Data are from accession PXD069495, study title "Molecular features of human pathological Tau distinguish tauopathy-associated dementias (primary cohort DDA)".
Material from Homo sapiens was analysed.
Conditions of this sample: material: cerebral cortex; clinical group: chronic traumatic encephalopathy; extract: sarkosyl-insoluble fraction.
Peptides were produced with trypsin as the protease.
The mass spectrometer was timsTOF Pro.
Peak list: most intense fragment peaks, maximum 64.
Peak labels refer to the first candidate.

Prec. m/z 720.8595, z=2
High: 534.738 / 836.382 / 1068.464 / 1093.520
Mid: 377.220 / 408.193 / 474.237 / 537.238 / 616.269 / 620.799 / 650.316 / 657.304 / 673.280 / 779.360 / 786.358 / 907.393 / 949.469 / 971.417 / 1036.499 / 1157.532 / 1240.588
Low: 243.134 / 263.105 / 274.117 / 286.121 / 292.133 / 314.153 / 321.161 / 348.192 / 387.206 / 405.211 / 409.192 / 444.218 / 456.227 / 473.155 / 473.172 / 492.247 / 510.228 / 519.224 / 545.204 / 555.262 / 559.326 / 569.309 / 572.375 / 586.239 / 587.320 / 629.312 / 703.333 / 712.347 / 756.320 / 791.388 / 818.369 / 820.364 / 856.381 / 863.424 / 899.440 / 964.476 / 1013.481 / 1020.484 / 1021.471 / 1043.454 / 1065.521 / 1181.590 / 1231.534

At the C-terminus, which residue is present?
Lysine, i.e. K.

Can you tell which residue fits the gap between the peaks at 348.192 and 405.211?
The spacing of 57.019 matches glycine (G), whose residue mass is 57.021.

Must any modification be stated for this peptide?
Yes. Modification entry: propionamide on C12.

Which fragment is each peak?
{"y2 +C(+71.04)K": 321.16, "y3 +S": 408.19, "y4 +E": 537.24, "y5 +I": 650.32, "y6 +E": 779.36, "y7 +G": 836.38, "y8 +I": 949.47, "y9 +S": 1036.50, "y10 +G": 1093.52, "y11 +F": 1240.59, "y11^2": 620.80, "b3 +SLF": 348.19, "b4 +G": 405.21, "b5 +S": 492.25, "b8 +IGE": 791.39, "y4-H2O": 519.22, "y7-H2O": 818.37, "b4-H2O": 387.21, "b5-H2O": 474.24, "b6-H2O": 587.32, "a4": 377.22, "p-NH3^2": 712.35, "internal EI": 243.13}

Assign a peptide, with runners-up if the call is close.
SLFGSIGEIESC(+71.04)K
Certainty: high, 99%

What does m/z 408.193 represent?
The annotation at m/z 408.193 is y3, which stands for the last 3 residues (SCK), charge 1+.

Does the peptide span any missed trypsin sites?
The peptide contains none.

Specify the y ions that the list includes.
y2, y3, y4, y5, y6, y7, y8, y9, y10 and y11.